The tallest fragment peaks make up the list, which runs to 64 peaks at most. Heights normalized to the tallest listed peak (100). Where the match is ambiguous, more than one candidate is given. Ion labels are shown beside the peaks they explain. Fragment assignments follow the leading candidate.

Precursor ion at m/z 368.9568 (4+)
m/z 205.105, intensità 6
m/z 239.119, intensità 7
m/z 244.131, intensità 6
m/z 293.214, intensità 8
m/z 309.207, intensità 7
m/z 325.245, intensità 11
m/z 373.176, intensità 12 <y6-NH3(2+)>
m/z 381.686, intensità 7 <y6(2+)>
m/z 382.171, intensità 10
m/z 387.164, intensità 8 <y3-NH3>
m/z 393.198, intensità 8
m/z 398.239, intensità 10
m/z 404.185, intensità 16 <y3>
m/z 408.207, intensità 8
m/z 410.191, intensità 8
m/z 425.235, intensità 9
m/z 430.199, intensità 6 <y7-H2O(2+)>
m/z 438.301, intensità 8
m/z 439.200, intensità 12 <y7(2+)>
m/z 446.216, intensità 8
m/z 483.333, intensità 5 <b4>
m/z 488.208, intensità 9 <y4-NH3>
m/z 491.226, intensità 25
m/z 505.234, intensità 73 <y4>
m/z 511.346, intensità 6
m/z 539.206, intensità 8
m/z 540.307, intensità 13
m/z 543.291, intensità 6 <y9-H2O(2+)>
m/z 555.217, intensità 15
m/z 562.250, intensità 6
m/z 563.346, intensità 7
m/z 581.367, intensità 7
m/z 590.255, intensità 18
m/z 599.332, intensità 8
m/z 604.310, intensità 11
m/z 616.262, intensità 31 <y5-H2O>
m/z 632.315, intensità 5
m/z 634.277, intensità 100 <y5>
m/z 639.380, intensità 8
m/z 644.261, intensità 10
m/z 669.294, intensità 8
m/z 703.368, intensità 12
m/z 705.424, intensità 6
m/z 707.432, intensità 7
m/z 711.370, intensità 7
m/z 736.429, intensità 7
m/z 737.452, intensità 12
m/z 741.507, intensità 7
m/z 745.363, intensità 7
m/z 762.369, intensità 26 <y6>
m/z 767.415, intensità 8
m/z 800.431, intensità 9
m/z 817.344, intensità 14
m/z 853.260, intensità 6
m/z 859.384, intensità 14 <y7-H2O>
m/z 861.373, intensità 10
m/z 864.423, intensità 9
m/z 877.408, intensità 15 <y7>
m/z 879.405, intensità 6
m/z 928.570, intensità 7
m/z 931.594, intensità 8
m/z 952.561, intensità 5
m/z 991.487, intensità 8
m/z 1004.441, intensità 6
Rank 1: LKQLIDKETNDR (firm, 99%)
PTMs: none
Mass error: -0.9 ppm
Intensity explained: 44%
Species: Homo sapiens
Residues whose order the peaks leave open: L1-L4, N10-R12

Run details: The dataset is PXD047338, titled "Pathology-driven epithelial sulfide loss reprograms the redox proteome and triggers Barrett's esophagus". organism=Homo sapiens. Sample details: material: esophageal biopsy. The protein sample was treated with trypsin for digestion. Instrument = timsTOF Pro 2.